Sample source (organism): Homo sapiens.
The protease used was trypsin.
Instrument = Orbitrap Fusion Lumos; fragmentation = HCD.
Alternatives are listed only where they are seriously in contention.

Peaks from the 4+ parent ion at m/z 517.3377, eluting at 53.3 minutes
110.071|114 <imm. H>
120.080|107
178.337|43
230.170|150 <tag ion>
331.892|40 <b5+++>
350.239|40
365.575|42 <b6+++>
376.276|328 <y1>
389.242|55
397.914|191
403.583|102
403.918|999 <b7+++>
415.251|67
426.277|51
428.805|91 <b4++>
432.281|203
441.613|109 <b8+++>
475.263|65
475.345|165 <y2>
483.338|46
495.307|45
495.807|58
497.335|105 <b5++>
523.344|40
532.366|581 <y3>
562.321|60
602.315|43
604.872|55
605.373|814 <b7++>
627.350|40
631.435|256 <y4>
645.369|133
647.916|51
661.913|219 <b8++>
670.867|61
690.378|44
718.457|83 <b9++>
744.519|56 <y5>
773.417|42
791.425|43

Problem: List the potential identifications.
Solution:
- [+229.1629]-VK[+229.1629]LGHTDILVGVK[+229.1629]	almost certain

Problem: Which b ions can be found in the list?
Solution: b4, b5, b6, b7, b8 and b9.

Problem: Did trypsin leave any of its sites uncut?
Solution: Missed cleavages: 1; C-terminal to K2.

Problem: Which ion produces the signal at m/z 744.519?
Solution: The ion y5 accounts for m/z 744.519: the last 5 residues (LVGVK), charge 1+.

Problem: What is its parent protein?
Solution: Exosome complex component RRP42 (EXOSC7, Q15024), residues 51 to 63.